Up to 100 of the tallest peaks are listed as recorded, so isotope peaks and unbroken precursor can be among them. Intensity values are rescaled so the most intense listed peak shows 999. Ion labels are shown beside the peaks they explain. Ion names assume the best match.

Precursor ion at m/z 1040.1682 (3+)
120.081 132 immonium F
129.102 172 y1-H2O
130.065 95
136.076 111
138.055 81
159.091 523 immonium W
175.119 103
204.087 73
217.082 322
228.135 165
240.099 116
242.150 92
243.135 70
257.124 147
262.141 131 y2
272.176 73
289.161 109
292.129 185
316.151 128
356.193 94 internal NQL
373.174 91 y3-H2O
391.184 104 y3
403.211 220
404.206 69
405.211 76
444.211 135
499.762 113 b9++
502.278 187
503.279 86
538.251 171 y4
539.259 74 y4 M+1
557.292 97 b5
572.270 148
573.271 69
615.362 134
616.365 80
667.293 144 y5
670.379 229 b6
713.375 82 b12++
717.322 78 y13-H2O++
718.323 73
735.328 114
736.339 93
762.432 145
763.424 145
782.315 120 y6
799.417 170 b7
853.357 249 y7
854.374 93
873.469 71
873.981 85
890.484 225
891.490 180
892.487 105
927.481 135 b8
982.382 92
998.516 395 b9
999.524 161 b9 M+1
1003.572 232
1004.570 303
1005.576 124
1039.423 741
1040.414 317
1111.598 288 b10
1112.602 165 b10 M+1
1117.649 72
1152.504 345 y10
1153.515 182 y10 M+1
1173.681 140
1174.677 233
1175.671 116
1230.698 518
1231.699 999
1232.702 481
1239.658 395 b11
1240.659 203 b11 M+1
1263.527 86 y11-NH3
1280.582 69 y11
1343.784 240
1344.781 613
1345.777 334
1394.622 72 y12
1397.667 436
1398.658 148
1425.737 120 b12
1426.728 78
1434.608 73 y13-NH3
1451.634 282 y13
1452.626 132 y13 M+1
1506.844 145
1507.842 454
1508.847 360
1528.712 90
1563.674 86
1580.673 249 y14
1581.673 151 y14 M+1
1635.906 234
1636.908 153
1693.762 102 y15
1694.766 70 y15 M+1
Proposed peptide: KIEDAIEQAIQWLEGNQLGEADEFEDK
Match confidence: confident
PTMs: none
Formula: C136H208N34O50
Calculated monoisotopic mass: 3117.4779 Da
Mass error: +1.6 ppm
Share of listed intensity explained: 35%
Protein: Heat shock cognate 70 kDa 2 (OLEA9_A060547, A0A8S0RSC6)
Residues: 575-601

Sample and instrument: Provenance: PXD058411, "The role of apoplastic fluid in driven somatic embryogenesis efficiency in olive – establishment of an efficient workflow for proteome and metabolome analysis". Taxon: Olea europaea subsp. europaea. Conditioned medium centrifuged, filtered (0.45/0.22 µm), lyophilized, TCA/acetone precipitated (or loaded directly), S-Trap trypsin digestion, C18 StageTip cleanup; nanoLC on 50 cm C18, 90 min gradient, Orbitrap Exploris 240 positive DDA top20 HCD. Digest: trypsin. Data acquired on Orbitrap Exploris 240.